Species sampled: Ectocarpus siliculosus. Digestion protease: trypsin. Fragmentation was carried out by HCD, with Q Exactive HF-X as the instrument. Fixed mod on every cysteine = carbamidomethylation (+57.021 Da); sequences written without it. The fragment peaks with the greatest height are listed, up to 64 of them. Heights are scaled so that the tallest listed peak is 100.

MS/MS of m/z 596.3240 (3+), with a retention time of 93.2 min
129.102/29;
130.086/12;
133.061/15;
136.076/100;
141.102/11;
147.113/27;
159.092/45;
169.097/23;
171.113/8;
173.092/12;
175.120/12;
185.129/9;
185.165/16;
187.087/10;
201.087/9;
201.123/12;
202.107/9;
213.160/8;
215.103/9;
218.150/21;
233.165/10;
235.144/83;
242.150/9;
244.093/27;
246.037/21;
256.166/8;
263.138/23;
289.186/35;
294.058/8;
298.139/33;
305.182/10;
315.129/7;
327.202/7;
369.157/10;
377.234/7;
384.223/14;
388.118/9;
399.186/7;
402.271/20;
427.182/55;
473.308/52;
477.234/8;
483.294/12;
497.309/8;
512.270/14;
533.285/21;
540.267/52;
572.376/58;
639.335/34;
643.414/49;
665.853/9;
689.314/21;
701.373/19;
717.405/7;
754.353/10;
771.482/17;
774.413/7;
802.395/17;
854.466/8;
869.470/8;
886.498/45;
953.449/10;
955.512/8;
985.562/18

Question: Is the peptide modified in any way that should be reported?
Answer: No, there is none to report.

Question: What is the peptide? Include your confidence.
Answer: VYPAEELVDQAVAIAAK (very strong)

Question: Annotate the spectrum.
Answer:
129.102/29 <y1-H2O>;
130.086/12 <y1-NH3>;
133.061/15 <unknown>;
136.076/100 <imm(Y)>;
141.102/11 <internal PA-CO>;
147.113/27 <y1>;
159.092/45 <unknown>;
169.097/23 <internal PA>;
171.113/8 <internal AV>;
173.092/12 <internal AE-CO>;
175.120/12 <unknown>;
185.129/9 <internal AI>;
185.165/16 <internal LV-CO>;
187.087/10 <unknown>;
201.087/9 <internal AE>;
201.123/12 <y2-NH3>;
202.107/9 <unknown>;
213.160/8 <internal LV>;
215.103/9 <internal VD>;
218.150/21 <y2>;
233.165/10 <unknown>;
235.144/83 <a2>;
242.150/9 <internal AVA>;
244.093/27 <internal DQ>;
246.037/21 <unknown>;
256.166/8 <internal AIA>;
263.138/23 <b2>;
289.186/35 <y3>;
294.058/8 <unknown>;
298.139/33 <internal PAE>;
305.182/10 <unknown>;
315.129/7 <internal DQA>;
327.202/7 <internal AIAA>;
369.157/10 <unknown>;
377.234/7 <unknown>;
384.223/14 <unknown>;
388.118/9 <unknown>;
399.186/7 <unknown>;
402.271/20 <y4>;
427.182/55 <internal PAEE>;
473.308/52 <y5>;
477.234/8 <unknown>;
483.294/12 <unknown>;
497.309/8 <unknown>;
512.270/14 <unknown>;
533.285/21 <unknown>;
540.267/52 <internal PAEEL>;
572.376/58 <y6>;
639.335/34 <internal PAEELV>;
643.414/49 <y7>;
665.853/9 <unknown>;
689.314/21 <b6>;
701.373/19 <unknown>;
717.405/7 <unknown>;
754.353/10 <unknown>;
771.482/17 <unknown>;
774.413/7 <unknown>;
802.395/17 <b7>;
854.466/8 <unknown>;
869.470/8 <y9-NH3>;
886.498/45 <y9>;
953.449/10 <unknown>;
955.512/8 <unknown>;
985.562/18 <y10>

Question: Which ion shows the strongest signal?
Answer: It is imm(Y) at m/z 136.076: the immonium ion of tyrosine.